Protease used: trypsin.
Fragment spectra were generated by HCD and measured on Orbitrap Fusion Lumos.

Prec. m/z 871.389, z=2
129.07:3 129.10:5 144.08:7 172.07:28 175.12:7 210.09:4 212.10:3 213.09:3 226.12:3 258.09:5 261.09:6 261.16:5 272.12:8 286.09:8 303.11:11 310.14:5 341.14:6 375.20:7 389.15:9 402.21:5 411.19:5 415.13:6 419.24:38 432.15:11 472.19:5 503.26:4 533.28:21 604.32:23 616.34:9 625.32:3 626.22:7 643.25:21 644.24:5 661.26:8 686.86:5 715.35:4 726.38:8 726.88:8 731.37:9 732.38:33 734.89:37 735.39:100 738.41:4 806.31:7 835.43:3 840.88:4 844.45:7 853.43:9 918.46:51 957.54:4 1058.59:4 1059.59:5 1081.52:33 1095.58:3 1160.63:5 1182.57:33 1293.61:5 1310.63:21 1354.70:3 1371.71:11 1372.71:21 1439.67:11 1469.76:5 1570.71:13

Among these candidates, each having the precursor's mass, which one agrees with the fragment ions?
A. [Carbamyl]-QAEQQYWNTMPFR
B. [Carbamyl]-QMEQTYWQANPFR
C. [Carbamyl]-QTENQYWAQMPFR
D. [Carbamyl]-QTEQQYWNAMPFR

B
In terms of matched b and y ions, the counts are 4 for A, 15 for B, 5 for C and 4 for D.

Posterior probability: 90%
Interpreted peaks: 918.46 is y(7); 419.24 is y(3); 732.38 is y(6); 1182.57 is y(9); 1081.52 is y(8); 172.07 is b(1); 604.32 is y(5); 533.28 is y(4); 643.25 is b(5)-H2O; 1310.63 is y(10); 1570.71 is y(12); 1439.67 is y(11); 432.15 is b(3); 303.11 is b(2); 389.15 is int MEQ; 286.09 is b(2)-NH3; 661.26 is b(5); 175.12 is y(1); 806.31 is b(6)-H2O; 144.08 is a(1); 261.09 is int ME; 415.13 is b(3)-NH3; 1293.61 is y(10)-NH3; 402.21 is y(3)-NH3; 715.35 is y(6)-NH3; 212.10 is int NP